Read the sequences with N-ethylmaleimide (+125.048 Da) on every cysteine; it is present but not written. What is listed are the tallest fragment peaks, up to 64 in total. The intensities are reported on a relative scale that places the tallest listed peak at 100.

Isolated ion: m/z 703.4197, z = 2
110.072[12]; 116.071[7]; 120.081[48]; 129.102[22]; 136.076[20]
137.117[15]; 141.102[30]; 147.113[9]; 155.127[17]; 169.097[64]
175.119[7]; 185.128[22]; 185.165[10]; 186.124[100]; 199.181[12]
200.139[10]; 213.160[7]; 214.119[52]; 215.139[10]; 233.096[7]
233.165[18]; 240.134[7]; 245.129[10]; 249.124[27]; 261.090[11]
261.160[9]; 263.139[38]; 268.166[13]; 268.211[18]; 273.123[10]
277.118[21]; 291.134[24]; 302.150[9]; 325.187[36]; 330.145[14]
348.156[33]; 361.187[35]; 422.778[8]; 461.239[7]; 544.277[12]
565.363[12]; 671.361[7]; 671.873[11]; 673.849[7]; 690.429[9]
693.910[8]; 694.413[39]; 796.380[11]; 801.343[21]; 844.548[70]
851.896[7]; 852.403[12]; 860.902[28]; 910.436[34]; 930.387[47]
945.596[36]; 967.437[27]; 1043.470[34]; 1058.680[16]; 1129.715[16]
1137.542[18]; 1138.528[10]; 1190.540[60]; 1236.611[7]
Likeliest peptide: EFALTPIK[Label:13C(6)15N(2)]TELK[Label:13C(6)15N(2)] (confidence 0.99)
Modifications: a heavy SILAC label on K8 and a heavy SILAC label on K12 | Calculated mass: 1404.8199 Da | Error: +3.5 ppm | Explained intensity: 30% | Cleavages seen: 6 of 11 | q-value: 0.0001 | Protein: Regulator of chromosome condensation (Rcc1, P25171) | Location: 282-293 | Species: Drosophila melanogaster
Annotated peaks:
110.072[12] = unknown; 116.071[7] = unknown; 120.081[48] = Imm-F; 129.102[22] = unknown; 136.076[20] = unknown
137.117[15] = y1-18; 141.102[30] = unknown; 147.113[9] = unknown; 155.127[17] = y1; 169.097[64] = unknown
175.119[7] = unknown; 185.128[22] = unknown; 185.165[10] = unknown; 186.124[100] = unknown; 199.181[12] = unknown
200.139[10] = unknown; 213.160[7] = unknown; 214.119[52] = unknown; 215.139[10] = unknown; 233.096[7] = unknown
233.165[18] = unknown; 240.134[7] = unknown; 245.129[10] = unknown; 249.124[27] = a2; 261.090[11] = unknown
261.160[9] = unknown; 263.139[38] = unknown; 268.166[13] = unknown; 268.211[18] = y2; 273.123[10] = unknown
277.118[21] = b2; 291.134[24] = unknown; 302.150[9] = unknown; 325.187[36] = unknown; 330.145[14] = b3-18
348.156[33] = b3; 361.187[35] = unknown; 422.778[8] = y7(2+); 461.239[7] = b4; 544.277[12] = b5-18
565.363[12] = y10(2+); 671.361[7] = unknown; 671.873[11] = unknown; 673.849[7] = unknown; 690.429[9] = int PIK[Label:13C(6)15N(2)]TEL
693.910[8] = unknown; 694.413[39] = precursor-18(2+); 796.380[11] = unknown; 801.343[21] = unknown; 844.548[70] = y7
851.896[7] = unknown; 852.403[12] = unknown; 860.902[28] = unknown; 910.436[34] = unknown; 930.387[47] = unknown
945.596[36] = y8; 967.437[27] = unknown; 1043.470[34] = unknown; 1058.680[16] = y9; 1129.715[16] = y10
1137.542[18] = unknown; 1138.528[10] = unknown; 1190.540[60] = unknown; 1236.611[7] = unknown

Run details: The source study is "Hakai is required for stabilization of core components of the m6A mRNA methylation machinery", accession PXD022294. Species sampled: Drosophila melanogaster. Sample details: strain: S2R+; material: cells; silac mix: Hakai knockdown (heavy) vs lacZ control knockdown (light), forward. Digestion: trypsin. Fragmentation was carried out by HCD, with Q Exactive Plus as the instrument.